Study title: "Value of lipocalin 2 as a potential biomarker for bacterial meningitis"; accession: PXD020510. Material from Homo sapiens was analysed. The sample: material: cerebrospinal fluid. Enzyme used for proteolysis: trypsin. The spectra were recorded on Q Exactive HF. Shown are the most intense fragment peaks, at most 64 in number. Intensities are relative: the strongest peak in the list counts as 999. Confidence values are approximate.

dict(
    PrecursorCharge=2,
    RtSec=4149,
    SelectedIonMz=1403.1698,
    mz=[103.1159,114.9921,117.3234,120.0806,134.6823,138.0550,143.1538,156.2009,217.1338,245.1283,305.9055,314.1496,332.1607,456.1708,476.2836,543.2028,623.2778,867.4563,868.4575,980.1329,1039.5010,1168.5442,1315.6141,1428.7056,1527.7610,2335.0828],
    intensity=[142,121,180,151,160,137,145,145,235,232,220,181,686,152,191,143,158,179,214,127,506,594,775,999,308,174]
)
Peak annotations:
* 476.2836 = y4
* 867.4563 = y7
* 1039.5010 = y9
* 1168.5442 = y10
* 1315.6141 = y11
* 1428.7056 = y12
* 1527.7610 = y13
* 623.2778 = b6
* 217.1338 = internal PF-CO
* 245.1283 = internal PF
* 332.1607 = internal YAP
* 456.1708 = internal PDEN
* 543.2028 = internal PDENS
* 120.0806 = Imm-F
What it could be:
- GYAPFSPDENSLVLFEGDEVYSTIR	90%
Chemical formula: C127H185N29O43
Error: +2.5 ppm
Matched intensity: 73%
Bonds covered: 8 of 24
Protein: Semaphorin-7A (SEMA7A, O75326)
Position in protein: 168-192
Protein's organism: Homo sapiens
Stretches of unproven order: G1-S6, P7-L12, G17-D18, E19-Y21, S22-R25